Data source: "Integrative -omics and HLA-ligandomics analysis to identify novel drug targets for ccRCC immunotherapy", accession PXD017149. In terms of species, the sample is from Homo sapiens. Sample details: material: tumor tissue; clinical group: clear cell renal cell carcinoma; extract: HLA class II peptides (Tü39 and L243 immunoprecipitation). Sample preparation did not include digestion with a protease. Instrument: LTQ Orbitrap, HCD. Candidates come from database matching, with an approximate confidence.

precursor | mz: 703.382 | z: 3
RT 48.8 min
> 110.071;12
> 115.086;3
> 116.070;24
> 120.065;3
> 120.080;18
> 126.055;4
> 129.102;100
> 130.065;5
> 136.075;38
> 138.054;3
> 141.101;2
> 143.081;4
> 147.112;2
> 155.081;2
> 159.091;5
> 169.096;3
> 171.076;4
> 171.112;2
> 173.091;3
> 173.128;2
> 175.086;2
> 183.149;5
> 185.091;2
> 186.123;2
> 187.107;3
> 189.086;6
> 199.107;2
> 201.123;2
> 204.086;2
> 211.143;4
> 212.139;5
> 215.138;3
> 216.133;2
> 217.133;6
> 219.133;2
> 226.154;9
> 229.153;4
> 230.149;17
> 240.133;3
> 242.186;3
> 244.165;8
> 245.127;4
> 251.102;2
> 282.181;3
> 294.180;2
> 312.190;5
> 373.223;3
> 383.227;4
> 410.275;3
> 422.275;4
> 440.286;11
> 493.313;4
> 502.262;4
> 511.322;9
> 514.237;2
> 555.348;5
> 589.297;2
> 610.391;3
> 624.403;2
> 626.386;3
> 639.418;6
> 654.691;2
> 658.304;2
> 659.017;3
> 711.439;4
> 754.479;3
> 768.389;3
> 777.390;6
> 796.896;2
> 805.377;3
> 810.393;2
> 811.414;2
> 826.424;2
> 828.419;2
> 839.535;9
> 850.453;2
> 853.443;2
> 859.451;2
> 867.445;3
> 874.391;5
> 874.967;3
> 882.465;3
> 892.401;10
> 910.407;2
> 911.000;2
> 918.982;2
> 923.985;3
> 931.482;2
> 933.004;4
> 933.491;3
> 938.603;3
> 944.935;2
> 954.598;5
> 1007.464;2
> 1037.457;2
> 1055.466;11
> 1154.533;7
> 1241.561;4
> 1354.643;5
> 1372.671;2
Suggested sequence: FPKESDTSYVSLKAPLTKP
Chance of being right: 0.99
Modified residues: none; Theoretical neutral mass: 2107.1201 Da; Explained intensity: 42%; From protein: C-reactive protein (CRP, P02741); Location: 29-47; Neutral mass: 2107.124 Da; Residues whose order the peaks leave open: F1-P2, D6-T7, P15-L16
Interpreted peaks:
| m/z | ion |
|---|---|
| 136.075 | imm. Y |
| 116.070 | y1 |
| 120.080 | imm. F |
| 1055.466 | b9 |
| 440.286 | y4-H2O |
| 892.401 | b8 |
| 226.154 | y2-H2O |
| 244.165 | y2 |
| 1154.533 | b10 |
| 217.133 | a2 |
| 777.390 | b14(2+) |
| 954.598 | y9 |
| 312.190 | int(PLT) |
| 555.348 | y5 |
| 874.391 | b8-H2O |
| 1354.643 | b12 |
| 245.127 | b2 |
| 383.227 | int(APLT) |
| 502.262 | b4 |
| 1241.561 | b11 |
| 923.985 | b17-H2O(2+) |
| 626.386 | y6 |
| 373.223 | b3 |
| 282.181 | int(APL) |
| 410.275 | int(LKAP) |
| 768.389 | b14-H2O(2+) |
| 754.479 | y7 |
| 882.465 | b16(2+) |
| 805.377 | b7 |
| 859.451 | y16-H2O(2+) |
| 1037.457 | b9-H2O |
| 294.180 | int(PLT-H2O) |
| 658.304 | int(PKESDT) |
| 589.297 | b5 |